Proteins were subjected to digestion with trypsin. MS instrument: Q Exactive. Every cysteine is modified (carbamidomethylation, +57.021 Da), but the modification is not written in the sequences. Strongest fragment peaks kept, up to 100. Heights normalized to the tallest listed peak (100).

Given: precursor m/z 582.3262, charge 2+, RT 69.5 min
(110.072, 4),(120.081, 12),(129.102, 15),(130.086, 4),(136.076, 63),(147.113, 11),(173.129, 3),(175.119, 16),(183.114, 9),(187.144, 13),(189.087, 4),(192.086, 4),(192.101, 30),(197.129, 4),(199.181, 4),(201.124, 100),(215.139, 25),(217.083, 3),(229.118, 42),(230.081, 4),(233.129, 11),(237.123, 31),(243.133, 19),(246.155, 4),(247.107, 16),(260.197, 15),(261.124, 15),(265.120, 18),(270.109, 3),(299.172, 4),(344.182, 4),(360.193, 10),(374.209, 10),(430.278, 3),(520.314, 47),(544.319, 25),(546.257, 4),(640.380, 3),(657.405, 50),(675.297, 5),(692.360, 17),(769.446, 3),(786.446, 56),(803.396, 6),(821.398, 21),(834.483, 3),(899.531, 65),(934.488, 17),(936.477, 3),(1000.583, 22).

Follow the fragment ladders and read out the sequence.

The precursor is at m/z 582.3262, its charge is 2+, and its neutral mass is 1162.638 Da.

We read the y series from the C-terminus, starting from water plus a proton (19.018):
y1 175.119: +156.101 = R
y2 246.155: +71.036 = A
y4 430.278: +184.123 = perhaps A + L/I (order unknown)
y5 544.319: +114.041 = N
y6 657.405: +113.086 = L/I
y7 786.446: +129.041 = E
y8 899.531: +113.085 = L/I
y9 1000.583: +101.052 = T
Interval from the last y ion to the full peptide (MH+): 163.06 = Y

Combined: YTLELN[gap 184.123]AR. These steps give only the mass of each gap. Each L may be isoleucine.

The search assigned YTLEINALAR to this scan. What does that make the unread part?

AL accounts for the 184.123 gap (calc. 184.121).
Whole peptide: calculated 1162.635 Da, measured 1162.638.

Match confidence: 99%
Identified fragments: [(899.531, "y(8)"), (136.076, "immonium Y"), (786.446, "y(7)"), (657.405, "y(6)"), (237.123, "a(2)"), (215.139, "internal-TL"), (544.319, "y(5)"), (1000.583, "y(9)"), (243.133, "internal-LE"), (265.120, "b(2)"), (247.107, "b(2)-H2O"), (175.119, "y(1)"), (187.144, "internal-TL-CO"), (360.193, "b(3)-H2O"), (197.129, "internal-TL-H2O"), (344.182, "internal-TLE"), (299.172, "internal-INA"), (246.155, "y(2)"), (430.278, "y(4)"), (640.380, "y(6)-NH3")]
Probable co-eluting peptide: DLLEGDPYLK (2+, m/z 581.80): y(1) 147.113, b(2) 229.118, y(2) 260.197, y(4) 520.314, y(6) 692.360, y(7) 821.398, y(8) 934.488